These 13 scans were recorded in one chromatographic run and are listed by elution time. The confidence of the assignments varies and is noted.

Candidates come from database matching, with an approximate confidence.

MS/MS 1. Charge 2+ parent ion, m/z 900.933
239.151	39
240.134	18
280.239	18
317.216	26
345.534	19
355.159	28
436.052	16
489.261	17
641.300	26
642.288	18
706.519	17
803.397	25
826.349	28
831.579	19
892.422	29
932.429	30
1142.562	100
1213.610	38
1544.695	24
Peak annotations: 239.151 = b2-H2O, 240.134 = b2-NH3, 317.216 = y3, 355.159 = b3-NH3, 489.261 = y5, 803.397 = y8, 892.422 = precursor-NH3(2+), 932.429 = y9, 1142.562 = y11, 1213.610 = y12, 1544.695 = y15
Ranked matches:
  QKDTDAPIENEAGN[Deamidated]GLK (very likely, 90%)
Chemical formula: C74H121N21O31
Theoretical neutral mass: 1799.8537 Da
Intensity explained: 70%
Bonds covered: 7 of 16
Observed mass: 1799.851 Da

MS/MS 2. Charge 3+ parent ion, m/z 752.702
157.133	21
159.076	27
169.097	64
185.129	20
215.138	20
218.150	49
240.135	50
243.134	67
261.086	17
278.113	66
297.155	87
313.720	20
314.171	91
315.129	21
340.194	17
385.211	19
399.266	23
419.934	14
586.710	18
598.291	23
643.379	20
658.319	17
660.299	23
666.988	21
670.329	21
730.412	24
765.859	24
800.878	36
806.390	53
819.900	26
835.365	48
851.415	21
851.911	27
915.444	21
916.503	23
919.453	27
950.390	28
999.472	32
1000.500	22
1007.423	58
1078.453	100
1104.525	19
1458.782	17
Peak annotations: 159.076 = b2, 218.150 = y2, 240.135 = b3-H2O, 297.155 = internal PAQ, 315.129 = internal QDA, 598.291 = y5, 800.878 = y15(2+), 806.390 = y7, 851.415 = y16(2+), 851.911 = y16(2+) iso1, 915.444 = y17(2+), 999.472 = y19(2+)
Ranked matches:
  GTVPAQTASGAFM[Oxidation]TLHAHQDAK as its M+1 isotope (very likely, 90%)
Chemical formula: C96H151N29O32S
Theoretical neutral mass: 2254.0801 Da
Intensity explained: 31%
Bonds covered: 8 of 21
Observed mass: 2255.084 Da (M+1 peak)

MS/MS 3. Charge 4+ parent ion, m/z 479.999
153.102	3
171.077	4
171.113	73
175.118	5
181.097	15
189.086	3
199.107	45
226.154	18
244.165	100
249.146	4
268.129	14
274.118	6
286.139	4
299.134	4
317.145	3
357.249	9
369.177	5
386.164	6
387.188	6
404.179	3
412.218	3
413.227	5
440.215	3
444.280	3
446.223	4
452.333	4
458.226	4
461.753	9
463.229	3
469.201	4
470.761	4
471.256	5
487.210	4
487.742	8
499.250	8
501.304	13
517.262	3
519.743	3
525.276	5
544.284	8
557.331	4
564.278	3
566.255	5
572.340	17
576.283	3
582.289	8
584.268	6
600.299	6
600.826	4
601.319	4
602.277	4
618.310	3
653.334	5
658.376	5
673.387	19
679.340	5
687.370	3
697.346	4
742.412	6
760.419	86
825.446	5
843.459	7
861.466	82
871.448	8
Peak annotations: 175.118 = y1, 446.223 = y7(2+), 487.742 = y8-CH4SO(2+), 519.743 = y8(2+), 525.276 = b5, 544.284 = y9-CH4SO(2+), 576.283 = y9(2+), 601.319 = y15(3+), 653.334 = b6
Ranked matches:
  N[Deamidated]GRPVQLLM[Oxidation]GQYRPDR (likely, 65%)
  something else (long shot, 35%)
Observed mass: 1915.967 Da

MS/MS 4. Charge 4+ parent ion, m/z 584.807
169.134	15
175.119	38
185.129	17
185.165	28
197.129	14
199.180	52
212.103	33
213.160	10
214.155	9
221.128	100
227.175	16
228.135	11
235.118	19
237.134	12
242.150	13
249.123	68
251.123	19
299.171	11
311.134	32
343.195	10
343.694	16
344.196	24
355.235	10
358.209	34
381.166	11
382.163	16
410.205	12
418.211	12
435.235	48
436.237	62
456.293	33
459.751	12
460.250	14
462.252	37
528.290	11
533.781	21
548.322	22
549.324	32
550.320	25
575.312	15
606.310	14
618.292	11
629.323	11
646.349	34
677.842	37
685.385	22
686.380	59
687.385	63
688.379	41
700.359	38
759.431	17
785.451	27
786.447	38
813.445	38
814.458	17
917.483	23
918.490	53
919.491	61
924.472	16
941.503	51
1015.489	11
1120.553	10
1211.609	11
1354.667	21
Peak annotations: 185.129 = b2, 575.312 = b6, 629.323 = y11(2+), 677.842 = y12(2+), 917.483 = y8-NH3, 1120.553 = y10, 1354.667 = y12
Ranked matches:
  IAAGVYPNPVPHADFVTTTTHK (toss-up, 60%)
  something else (toss-up, 40%)
Observed mass: 2335.199 Da

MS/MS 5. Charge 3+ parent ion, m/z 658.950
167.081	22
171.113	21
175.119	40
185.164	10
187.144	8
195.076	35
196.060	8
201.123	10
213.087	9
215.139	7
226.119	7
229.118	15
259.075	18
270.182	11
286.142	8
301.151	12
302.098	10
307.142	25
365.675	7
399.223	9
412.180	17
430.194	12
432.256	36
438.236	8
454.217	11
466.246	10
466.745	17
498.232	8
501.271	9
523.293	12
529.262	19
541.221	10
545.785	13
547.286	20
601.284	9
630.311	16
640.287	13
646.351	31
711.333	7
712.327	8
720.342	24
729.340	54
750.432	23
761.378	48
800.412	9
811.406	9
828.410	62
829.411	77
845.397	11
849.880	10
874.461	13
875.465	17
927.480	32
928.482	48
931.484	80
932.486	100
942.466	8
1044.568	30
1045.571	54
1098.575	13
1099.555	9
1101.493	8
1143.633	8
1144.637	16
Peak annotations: 213.087 = b2-CH4SO, 259.075 = b2-H2O, 307.142 = y2, 454.217 = y3, 601.284 = y4, 711.333 = y11-H2O(2+), 720.342 = y11(2+), 845.397 = y6, 849.880 = y14(2+), 942.466 = y7
Ranked matches:
  EM[Oxidation]GSDPDREPPFFFC[Carbamidomethyl]K (very likely, 85%)
  something else (long shot, 15%)
Chemical formula: C87H123N21O28S2
Theoretical neutral mass: 1973.8288 Da
Intensity explained: 10%
Bonds covered: 7 of 15
Observed mass: 1973.828 Da

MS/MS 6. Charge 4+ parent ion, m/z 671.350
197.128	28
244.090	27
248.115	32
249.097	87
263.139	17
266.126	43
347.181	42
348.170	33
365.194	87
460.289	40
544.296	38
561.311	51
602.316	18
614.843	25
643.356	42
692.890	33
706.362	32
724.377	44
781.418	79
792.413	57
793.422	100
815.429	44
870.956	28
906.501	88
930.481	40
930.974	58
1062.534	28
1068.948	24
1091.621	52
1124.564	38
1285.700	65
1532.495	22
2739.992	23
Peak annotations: 197.128 = internal VP, 248.115 = b2-H2O, 249.097 = b2-NH3, 263.139 = internal VY, 266.126 = b2, 347.181 = b3-H2O, 348.170 = b3-NH3, 365.194 = b3, 460.289 = y4, 544.296 = b5-NH3, 561.311 = b5, 614.843 = y10(2+), 643.356 = y11(2+), 692.890 = y12(2+), 706.362 = b6-H2O, 724.377 = b6, 793.422 = y7, 815.429 = y14(2+), 870.956 = y15-H2O(2+), 906.501 = y8, 930.481 = y16(2+), 1091.621 = y9, 1285.700 = y11
Ranked matches:
  QHVPVYVTENMVGHK[Carbamidomethyl]LGEFAITR (likely, 70%)
  something else (long shot, 30%)
Observed mass: 2681.371 Da

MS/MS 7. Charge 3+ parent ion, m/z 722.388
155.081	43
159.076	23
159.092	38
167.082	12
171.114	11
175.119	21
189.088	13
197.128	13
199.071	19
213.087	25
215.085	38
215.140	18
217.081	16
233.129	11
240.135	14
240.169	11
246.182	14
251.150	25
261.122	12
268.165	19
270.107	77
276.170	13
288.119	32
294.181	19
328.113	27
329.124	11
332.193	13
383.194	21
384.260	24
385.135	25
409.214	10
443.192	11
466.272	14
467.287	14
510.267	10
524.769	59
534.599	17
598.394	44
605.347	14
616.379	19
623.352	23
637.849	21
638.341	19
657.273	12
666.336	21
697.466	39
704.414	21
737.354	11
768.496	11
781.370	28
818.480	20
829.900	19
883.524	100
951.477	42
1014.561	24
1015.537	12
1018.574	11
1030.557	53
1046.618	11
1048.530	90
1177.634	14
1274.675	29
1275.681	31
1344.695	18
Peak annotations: 268.165 = b2-NH3, 276.170 = y2-H2O, 294.181 = y2, 383.194 = internal PGID, 384.260 = b3, 524.769 = y10(2+), 598.394 = b5, 697.466 = b6, 768.496 = b7, 781.370 = y7, 883.524 = b8, 951.477 = y9, 1048.530 = y10
Ranked matches:
  K[Carbamidomethyl]VVTLVADYAPGIDAETAFK (toss-up, 55%)
  [Carbamidomethyl]-KVVTLVADYAPGIDAETAFK (long shot, 15%)
  something else (long shot, 30%)
Observed mass: 2164.142 Da

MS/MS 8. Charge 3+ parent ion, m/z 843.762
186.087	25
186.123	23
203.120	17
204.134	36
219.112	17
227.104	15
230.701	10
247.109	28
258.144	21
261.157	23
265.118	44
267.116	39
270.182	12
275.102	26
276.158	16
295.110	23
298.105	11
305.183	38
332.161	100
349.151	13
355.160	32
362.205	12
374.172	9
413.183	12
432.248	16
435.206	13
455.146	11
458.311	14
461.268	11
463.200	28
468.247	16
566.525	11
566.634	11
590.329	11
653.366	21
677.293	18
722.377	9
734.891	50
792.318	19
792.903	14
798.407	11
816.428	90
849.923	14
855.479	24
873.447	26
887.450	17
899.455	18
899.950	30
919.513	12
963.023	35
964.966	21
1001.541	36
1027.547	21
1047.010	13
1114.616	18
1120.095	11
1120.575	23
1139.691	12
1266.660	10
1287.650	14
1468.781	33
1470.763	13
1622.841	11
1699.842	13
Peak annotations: 186.123 = y2-H2O, 204.134 = y2, 258.144 = internal VTG, 270.182 = b3, 305.183 = y3, 332.161 = internal PAY, 355.160 = internal PEQ, 413.183 = internal PEW, 463.200 = internal PAYM, 468.247 = internal PEQL, 590.329 = y5, 653.366 = internal PEQLK[Carbamidomethyl], 677.293 = internal PAYMVD, 734.891 = y12(2+), 798.407 = y7-H2O, 816.428 = y7, 849.923 = y14(2+), 899.455 = y15(2+), 899.950 = y15(2+) iso1, 964.966 = y16(2+), 1001.541 = y8, 1114.616 = y9, 1468.781 = y12
Ranked matches:
  LGVPAYMVDDPEQLK[Carbamidomethyl]PEWVTGK (likely, 75%)
  something else (long shot, 25%)
Observed mass: 2528.264 Da

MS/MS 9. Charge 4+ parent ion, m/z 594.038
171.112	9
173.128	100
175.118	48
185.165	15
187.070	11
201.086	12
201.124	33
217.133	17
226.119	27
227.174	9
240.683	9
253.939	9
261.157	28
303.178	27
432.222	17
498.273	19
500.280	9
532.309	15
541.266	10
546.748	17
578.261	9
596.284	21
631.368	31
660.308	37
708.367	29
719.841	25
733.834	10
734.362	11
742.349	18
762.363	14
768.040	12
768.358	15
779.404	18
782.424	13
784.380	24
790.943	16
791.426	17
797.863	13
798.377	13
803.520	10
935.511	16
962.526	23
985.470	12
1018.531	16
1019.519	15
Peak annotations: 175.118 = y1, 303.178 = y2, 432.222 = y3, 546.748 = b10(2+), 578.261 = y4-NH3, 660.308 = b12(2+), 708.367 = y5, 733.834 = b13(2+), 762.363 = y6-NH3, 768.040 = y19(3+), 768.358 = y12(2+), 779.404 = y6, 797.863 = b14(2+), 985.470 = y16(2+)
Ranked matches:
  AGFQAIHLSEINFQALYEQR, carrying a calcium ion in place of two protons (+37.947 Da) at an undetermined site (very likely, 90%)
Observed mass: 2372.123 Da

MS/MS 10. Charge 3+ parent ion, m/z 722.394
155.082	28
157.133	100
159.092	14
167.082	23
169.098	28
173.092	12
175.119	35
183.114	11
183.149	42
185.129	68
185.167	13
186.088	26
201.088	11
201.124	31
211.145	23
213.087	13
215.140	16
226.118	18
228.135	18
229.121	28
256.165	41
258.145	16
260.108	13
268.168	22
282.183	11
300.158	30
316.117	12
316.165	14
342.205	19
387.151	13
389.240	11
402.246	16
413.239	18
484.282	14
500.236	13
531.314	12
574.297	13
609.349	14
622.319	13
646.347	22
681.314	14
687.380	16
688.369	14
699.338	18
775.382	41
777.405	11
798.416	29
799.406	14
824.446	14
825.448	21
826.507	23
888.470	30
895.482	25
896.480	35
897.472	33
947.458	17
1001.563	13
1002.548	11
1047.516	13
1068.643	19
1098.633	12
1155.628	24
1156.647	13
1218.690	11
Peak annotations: 258.145 = y2-H2O, 389.240 = y3, 531.314 = y5, 646.347 = y6, 681.314 = b8-H2O, 699.338 = b8, 775.382 = y7, 888.470 = y8, 897.472 = b10, 1001.563 = y9, 1155.628 = y11
Ranked matches:
  VGN[Deamidated]GLEAGVVIGPLIEDAAIEK (likely, 80%)
  something else (long shot, 20%)
Observed mass: 2164.160 Da

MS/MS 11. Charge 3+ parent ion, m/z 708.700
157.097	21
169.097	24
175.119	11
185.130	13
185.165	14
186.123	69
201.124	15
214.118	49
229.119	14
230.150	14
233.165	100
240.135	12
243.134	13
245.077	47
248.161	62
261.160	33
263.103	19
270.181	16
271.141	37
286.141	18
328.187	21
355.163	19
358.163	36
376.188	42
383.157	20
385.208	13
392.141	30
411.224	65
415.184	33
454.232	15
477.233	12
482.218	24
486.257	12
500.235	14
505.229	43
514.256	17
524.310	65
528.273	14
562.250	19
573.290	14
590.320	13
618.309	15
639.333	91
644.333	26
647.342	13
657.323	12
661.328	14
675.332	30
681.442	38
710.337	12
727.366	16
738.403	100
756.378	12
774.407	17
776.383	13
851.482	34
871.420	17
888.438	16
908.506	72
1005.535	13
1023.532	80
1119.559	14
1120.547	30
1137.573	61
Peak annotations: 157.097 = internal GV, 186.123 = internal VN-CO, 201.124 = internal DL-CO, 214.118 = internal VN, 229.119 = internal DL, 230.150 = y2-H2O, 233.165 = a2, 243.134 = internal EL, 245.077 = internal DE, 248.161 = y2, 261.160 = b2, 263.103 = internal FD, 270.181 = internal LGV, 271.141 = internal GVN, 286.141 = internal N[Deamidated]GL, 328.187 = internal LVD, 358.163 = internal DEL, 376.188 = b3, 385.208 = internal N[Deamidated]GLV, 392.141 = internal FDE, 411.224 = y3, 415.184 = internal DELG, 477.233 = a4, 505.229 = b4, 524.310 = y4, 590.320 = a5, 618.309 = b5, 639.333 = y5, 647.342 = a6, 657.323 = b6-H2O, 675.332 = b6, 738.403 = y6, 756.378 = b7-H2O, 774.407 = b7, 851.482 = y7, 871.420 = b8-NH3, 888.438 = b8, 908.506 = y8, 1005.535 = y9-H2O, 1023.532 = y9, 1119.559 = y10-H2O, 1120.547 = y10-NH3, 1137.573 = y10
Ranked matches:
  LFDELGVNVNN[Deamidated]GLVDLYTK (near certain, 98%)
Chemical formula: C96H150N22O32
Theoretical neutral mass: 2123.0787 Da
Intensity explained: 81%
Bonds covered: 16 of 18
Observed mass: 2123.078 Da

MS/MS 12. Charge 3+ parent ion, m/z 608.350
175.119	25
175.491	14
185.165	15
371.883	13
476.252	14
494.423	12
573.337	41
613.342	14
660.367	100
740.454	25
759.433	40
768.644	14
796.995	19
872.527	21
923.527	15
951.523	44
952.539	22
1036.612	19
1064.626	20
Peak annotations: 175.119 = y1, 573.337 = y5, 660.367 = y6, 740.454 = y13(2+), 759.433 = y7, 796.995 = y14(2+), 872.527 = y8, 923.527 = a8, 951.523 = b8
Ranked matches:
  DN[Deamidated]LLRPLQIVSGIVER (near certain, 98%)
Chemical formula: C80H139N23O25
Theoretical neutral mass: 1822.0312 Da
Intensity explained: 68%
Bonds covered: 7 of 15
Observed mass: 1822.028 Da

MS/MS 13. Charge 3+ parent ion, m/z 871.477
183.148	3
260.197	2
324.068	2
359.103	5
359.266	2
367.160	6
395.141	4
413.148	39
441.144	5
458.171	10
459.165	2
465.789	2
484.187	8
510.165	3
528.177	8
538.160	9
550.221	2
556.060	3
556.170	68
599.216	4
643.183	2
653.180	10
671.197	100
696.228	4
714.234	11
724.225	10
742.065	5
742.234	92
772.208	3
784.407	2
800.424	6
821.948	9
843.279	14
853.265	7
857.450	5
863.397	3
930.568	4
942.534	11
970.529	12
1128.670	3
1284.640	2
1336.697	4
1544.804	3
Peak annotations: 260.197 = y2, 359.266 = y3, 465.789 = y8(2+), 800.424 = b8, 857.450 = b9, 930.568 = y8, 942.534 = a10, 970.529 = b10, 1128.670 = y10, 1336.697 = b14
Ranked matches:
  RGGTISLN[Deamidated]GLPPGDFPTPIFDVVLK as its M+1 isotope (toss-up, 45%)
  something else (toss-up, 55%)
Observed mass: 2611.409 Da (M+1 peak)

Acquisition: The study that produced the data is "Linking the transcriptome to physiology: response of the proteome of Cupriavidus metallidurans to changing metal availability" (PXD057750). The material is from Cupriavidus metallidurans CH34. Conditions of this sample: medium: Tris-buffered mineral salt medium with sodium gluconate. The protease here was trypsin. Fragmentation was carried out by HCD, with Orbitrap Exploris 480 as the instrument.